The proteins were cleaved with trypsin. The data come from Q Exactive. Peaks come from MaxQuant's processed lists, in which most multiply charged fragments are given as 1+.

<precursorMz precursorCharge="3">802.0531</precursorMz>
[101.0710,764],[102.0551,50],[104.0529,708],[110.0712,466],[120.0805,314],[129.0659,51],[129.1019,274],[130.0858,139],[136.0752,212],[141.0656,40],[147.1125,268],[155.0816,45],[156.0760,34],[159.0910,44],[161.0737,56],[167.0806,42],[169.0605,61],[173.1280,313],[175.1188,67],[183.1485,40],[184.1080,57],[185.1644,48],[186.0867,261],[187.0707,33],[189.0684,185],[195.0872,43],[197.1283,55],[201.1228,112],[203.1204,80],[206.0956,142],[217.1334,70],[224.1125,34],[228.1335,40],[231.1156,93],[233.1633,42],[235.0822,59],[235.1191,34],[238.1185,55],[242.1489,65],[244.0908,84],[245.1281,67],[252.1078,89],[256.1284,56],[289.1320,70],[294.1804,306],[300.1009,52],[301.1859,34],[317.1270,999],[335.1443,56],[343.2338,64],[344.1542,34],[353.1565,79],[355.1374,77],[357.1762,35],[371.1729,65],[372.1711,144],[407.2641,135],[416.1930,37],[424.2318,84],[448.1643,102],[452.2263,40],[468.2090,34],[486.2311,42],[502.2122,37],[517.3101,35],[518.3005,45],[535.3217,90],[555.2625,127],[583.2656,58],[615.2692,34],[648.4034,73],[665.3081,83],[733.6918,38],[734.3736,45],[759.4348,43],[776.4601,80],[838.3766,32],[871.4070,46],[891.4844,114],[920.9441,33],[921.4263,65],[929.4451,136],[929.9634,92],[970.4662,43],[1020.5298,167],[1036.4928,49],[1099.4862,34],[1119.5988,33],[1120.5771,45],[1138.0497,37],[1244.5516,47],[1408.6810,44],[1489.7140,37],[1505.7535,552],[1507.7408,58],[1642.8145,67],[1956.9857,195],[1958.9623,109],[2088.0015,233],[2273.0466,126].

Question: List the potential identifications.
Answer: MGQMVTNHPGTMVEDQLQLFK - almost certain, 99%

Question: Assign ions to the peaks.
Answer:
- 317.1270: b3
- 101.0710: imm. Q
- 104.0529: imm. M
- 1505.7535: y13
- 110.0712: imm. H
- 120.0805: imm. F
- 173.1280: VT-CO internal
- 294.1804: y2
- 129.1019: y1-H2O
- 147.1125: y1
- 186.0867: GQ internal
- 2088.0015: y18
- 1956.9857: y17
- 189.0684: b2
- 1020.5298: y8
- 130.0858: y1-NH3
- 929.4451: y16++
- 407.2641: y3
- 891.4844: y7
- 201.1228: VT internal
- 448.1643: b4
- 231.1156: MV internal
- 535.3217: y4
- 252.1078: NH internal
- 244.0908: DQ internal
- 203.1204: MV-CO internal
- 776.4601: y6
- 353.1565: TNH internal
- 648.4034: y5
- 289.1320: a3
- 1642.8145: y14
- 242.1489: QL internal
- 256.1284: PGT internal
- 161.0737: a2
- 335.1443: TNH-H2O internal
- 238.1185: PGT-H2O internal
- 300.1009: b3-NH3
- 102.0551: imm. E
- 155.0816: PG internal
- 518.3005: y4-NH3
- 1408.6810: y12
- 970.4662: y17-NH3++
- 759.4348: y6-NH3
- 416.1930: GQMV internal
- 357.1762: DQL internal
- 517.3101: y4-H2O
- 235.1191: HP internal
- 224.1125: NH-CO internal
- 1119.5988: y9
- 920.9441: y16-NH3++

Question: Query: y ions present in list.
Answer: y1, y2, y3, y4, y5, y6, y7, y8, y9, y12, y13, y14, y16, y17 and y18.

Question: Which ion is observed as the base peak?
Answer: m/z 317.1270 is b3: the first 3 residues (MGQ), charge 1+.

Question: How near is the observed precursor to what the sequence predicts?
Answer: The computed m/z is 802.0534; the error is therefore -0.4 ppm.

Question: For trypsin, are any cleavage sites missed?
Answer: No missed cleavages.